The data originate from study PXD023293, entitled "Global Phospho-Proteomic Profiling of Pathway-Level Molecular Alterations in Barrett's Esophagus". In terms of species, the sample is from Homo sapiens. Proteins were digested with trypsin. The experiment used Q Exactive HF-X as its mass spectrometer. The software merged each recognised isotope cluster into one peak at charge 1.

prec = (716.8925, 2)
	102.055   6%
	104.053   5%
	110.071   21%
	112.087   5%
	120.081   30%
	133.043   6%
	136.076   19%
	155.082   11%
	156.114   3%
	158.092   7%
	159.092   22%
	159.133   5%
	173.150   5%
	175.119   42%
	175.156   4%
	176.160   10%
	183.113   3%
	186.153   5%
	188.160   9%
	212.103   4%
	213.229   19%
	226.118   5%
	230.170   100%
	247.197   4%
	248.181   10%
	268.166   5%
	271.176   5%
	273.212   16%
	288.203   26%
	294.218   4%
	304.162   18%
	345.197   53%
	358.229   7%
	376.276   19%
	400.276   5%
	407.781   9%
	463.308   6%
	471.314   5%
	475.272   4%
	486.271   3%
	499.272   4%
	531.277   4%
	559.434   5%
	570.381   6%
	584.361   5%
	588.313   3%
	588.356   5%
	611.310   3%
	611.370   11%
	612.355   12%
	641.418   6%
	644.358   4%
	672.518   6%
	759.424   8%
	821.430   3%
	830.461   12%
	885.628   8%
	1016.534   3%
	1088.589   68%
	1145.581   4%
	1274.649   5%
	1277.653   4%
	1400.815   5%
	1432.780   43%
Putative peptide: [TMT6plex]-DPGIFAWEIR - 0.99
Modified residues: a TMT 6/10/11-plex tag on the N-terminus
Calculated mass: 1431.7713 Da
Bond coverage: 8 of 9
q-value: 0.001
Precursor neutral mass: 1431.770 Da
Labelled peaks: [(102.055, "imm(E)"), (112.087, "imm(R-NH3)"), (120.081, "imm(F)"), (158.092, "y1-NH3"), (159.092, "imm(W)"), (175.119, "y1"), (230.170, "whole tag"), (268.166, "internal PGI"), (271.176, "y2-NH3"), (288.203, "y2"), (345.197, "b1"), (486.271, "internal PGIFA"), (499.272, "b3"), (584.361, "a4"), (612.355, "b4"), (759.424, "b5"), (821.430, "y6"), (830.461, "b6"), (1016.534, "b7"), (1088.589, "y9"), (1145.581, "b8"), (1432.780, "precursor")]